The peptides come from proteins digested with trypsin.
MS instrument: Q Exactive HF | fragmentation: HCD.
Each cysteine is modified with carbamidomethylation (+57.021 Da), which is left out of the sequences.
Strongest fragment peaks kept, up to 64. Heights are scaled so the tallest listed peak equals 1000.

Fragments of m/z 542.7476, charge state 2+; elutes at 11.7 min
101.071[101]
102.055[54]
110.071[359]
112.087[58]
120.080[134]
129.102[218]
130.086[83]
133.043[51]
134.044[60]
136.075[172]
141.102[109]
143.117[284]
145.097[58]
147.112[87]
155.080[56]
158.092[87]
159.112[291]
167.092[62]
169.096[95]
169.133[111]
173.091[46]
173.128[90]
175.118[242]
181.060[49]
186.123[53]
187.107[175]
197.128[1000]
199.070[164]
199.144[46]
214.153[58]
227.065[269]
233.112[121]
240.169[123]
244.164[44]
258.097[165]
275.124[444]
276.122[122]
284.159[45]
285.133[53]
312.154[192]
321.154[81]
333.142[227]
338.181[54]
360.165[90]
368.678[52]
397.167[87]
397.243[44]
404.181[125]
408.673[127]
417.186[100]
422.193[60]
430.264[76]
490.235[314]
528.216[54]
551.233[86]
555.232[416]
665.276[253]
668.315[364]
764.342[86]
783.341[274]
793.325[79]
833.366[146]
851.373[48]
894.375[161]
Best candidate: HHFENVSVD as its M+1 isotope
Confidence: 75%
Close rivals: n/a
Ions assigned:
- y1, 134.044
- y2, 233.112
- b2, 275.124
- b3, 422.193
- b4, 551.233
- b4^2+, 276.122
- b5, 665.276
- b5^2+, 333.142
- b6, 764.342
- b7, 851.373
- b3-H2O, 404.181
- b7-H2O, 833.366
- b7-H2O^2+, 417.186
- int. HFEN, 528.216
- E immonium, 102.055
- H immonium, 110.071
- F immonium, 120.080